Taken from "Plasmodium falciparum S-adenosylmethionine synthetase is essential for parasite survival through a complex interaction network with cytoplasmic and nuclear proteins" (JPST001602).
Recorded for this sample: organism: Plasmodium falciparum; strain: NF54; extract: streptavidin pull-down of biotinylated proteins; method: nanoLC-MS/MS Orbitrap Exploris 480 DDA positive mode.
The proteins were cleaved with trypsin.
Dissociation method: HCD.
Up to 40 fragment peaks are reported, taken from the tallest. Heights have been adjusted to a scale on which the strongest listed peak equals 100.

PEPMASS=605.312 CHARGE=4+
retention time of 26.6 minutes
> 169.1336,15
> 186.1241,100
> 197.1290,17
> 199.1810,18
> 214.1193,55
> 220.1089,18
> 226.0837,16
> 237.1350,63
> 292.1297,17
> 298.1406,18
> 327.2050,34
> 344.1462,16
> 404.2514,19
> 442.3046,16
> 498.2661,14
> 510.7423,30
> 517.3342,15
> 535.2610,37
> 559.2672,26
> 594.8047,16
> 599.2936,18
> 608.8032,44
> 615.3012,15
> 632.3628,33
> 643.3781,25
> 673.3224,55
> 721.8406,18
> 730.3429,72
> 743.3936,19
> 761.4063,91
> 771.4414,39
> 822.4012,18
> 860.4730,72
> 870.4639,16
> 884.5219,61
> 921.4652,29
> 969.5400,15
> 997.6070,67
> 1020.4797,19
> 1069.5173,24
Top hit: VHNDEKPEAPVENVVEDLKEK (prob. 99%)
Mods: none
Chemical formula: C104H168N28O38
Monoisotopic mass: 2417.2074 Da
Share of listed intensity explained: 60%
Cleavages seen: 11 of 20
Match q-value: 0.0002
Precursor neutral mass: 2417.219 Da
Order not fixed by the main ion series: V1-H2, N3-A9, K19-K21
Assigned peaks:
- 186.1241: int NV-CO
- 761.4063: y6
- 860.4730: y7
- 730.3429: b13^2+
- 237.1350: b2
- 673.3224: b12^2+
- 214.1193: int NV
- 608.8032: b11^2+
- 632.3628: y5
- 510.7423: b9^2+
- 559.2672: b10^2+
- 743.3936: y6-H2O
- 1020.4797: b9
- 404.2514: y3
- 298.1406: int PEA
- 197.1290: int PV
- 344.1462: int VED
- 169.1336: int PV-CO
- 517.3342: y4